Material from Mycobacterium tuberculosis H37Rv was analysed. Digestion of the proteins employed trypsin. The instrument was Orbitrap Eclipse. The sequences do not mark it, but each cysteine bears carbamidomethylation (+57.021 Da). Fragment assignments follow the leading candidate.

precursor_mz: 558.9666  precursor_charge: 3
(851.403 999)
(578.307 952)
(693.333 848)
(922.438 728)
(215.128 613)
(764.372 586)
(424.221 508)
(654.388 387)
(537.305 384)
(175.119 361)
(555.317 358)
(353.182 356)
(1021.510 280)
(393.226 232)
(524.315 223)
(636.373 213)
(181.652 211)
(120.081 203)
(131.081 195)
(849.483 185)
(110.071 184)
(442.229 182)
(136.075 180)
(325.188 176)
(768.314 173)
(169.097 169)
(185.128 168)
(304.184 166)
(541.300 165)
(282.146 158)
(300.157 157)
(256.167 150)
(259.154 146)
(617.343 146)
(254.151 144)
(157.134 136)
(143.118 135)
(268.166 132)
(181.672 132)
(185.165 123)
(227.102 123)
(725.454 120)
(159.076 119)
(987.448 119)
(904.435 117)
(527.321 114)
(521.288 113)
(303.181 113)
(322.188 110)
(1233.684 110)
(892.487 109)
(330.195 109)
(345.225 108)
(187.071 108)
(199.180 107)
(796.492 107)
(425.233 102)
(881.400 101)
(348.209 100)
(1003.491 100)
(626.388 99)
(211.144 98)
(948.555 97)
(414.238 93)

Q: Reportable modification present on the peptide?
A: Nope.

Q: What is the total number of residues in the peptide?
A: A total of 17 residues.

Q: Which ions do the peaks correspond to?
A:
- 120.081: F immonium
- 157.134: int(LA-CO)
- 159.076: a2
- 175.119: y1
- 185.128: int(LA)
- 187.071: b2
- 256.167: int(LAA)
- 282.146: b3-H2O
- 300.157: b3
- 322.188: y2
- 353.182: b4-H2O
- 393.226: y3
- 414.238: a5
- 424.221: b5-H2O
- 442.229: b5
- 521.288: y4
- 527.321: a6
- 537.305: b6-H2O
- 555.317: b6
- 578.307: y5
- 617.343: y12++
- 626.388: a7
- 636.373: b7-H2O
- 654.388: b7
- 693.333: y6
- 764.372: y7
- 851.403: y8
- 904.435: y9-H2O
- 922.438: y9
- 1003.491: y10-H2O
- 1021.510: y10

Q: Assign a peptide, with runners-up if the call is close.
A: EGLAALVVASADGQAFR
How sure: 0.99

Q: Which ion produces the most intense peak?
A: m/z 851.403 is y8: the last 8 residues (SADGQAFR), charge 1+.

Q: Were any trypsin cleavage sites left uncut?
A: No missed sites.

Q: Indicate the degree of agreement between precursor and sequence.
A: Taking 558.9652 as the calculated m/z, the error equals +2.6 ppm.

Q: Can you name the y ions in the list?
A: y1, y2, y3, y4, y5, y6, y7, y8, y9, y10 and y12.